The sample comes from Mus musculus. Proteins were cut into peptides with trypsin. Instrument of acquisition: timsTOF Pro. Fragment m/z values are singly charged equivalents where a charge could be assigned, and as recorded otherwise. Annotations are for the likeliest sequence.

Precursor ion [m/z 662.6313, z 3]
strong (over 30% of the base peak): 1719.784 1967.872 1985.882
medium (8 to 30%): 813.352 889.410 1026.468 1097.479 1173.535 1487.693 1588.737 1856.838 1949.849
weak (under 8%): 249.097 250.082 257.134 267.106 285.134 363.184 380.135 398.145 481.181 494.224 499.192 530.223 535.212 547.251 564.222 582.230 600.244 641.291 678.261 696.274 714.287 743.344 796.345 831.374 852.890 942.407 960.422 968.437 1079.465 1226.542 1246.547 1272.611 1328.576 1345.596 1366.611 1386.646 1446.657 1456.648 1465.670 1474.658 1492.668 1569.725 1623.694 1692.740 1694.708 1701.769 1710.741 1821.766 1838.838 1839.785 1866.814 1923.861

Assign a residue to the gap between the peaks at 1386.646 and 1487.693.
They sit 101.047 apart, and that matches threonine (T) (residue mass 101.048).

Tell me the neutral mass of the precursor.
1984.872 Da; that is (m/z − 1.00728) times 3.

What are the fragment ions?
363.18 -> y3 +SEK, 494.22 -> y4 +M, 641.29 -> y5 +F, 889.41 -> y7 +FT, 1026.47 -> y8 +H, 1173.54 -> y9 +F, 1272.61 -> y10 +V, 1386.65 -> y11 +N, 1487.69 -> y12 +T, 1588.74 -> y13 +T, 1719.78 -> y14 +M, 1856.84 -> y15 +H, 267.11 -> b2 +EH, 398.15 -> b3 +M, 499.19 -> b4 +T, 600.24 -> b5 +T, 714.29 -> b6 +N, 813.35 -> b7 +V, 960.42 -> b8 +F, 1097.48 -> b9 +H, 1345.60 -> b11 +FT, 1492.67 -> b12 +F, 1623.69 -> b13 +M, 1710.74 -> b14 +S, 1839.79 -> b15 +E, 1701.77 -> y14-H2O, 1838.84 -> y15-H2O, 249.10 -> b2-H2O, 380.14 -> b3-H2O, 481.18 -> b4-H2O, 582.23 -> b5-H2O, 696.27 -> b6-H2O, 942.41 -> b8-H2O, 1079.47 -> b9-H2O, 1226.54 -> b10-H2O, 1328.58 -> b11-NH3, 1474.66 -> b12-H2O, 1692.74 -> b14-H2O, 1821.77 -> b15-H2O, 1985.88 -> prec, 285.13 -> int(FH)

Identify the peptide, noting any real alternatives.
EHMTTNVFHFTFMSEK
Certainty: 0.99

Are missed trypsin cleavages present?
Missed sites: 0.

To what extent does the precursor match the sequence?
Computed m/z 662.6343, giving -4.6 ppm error.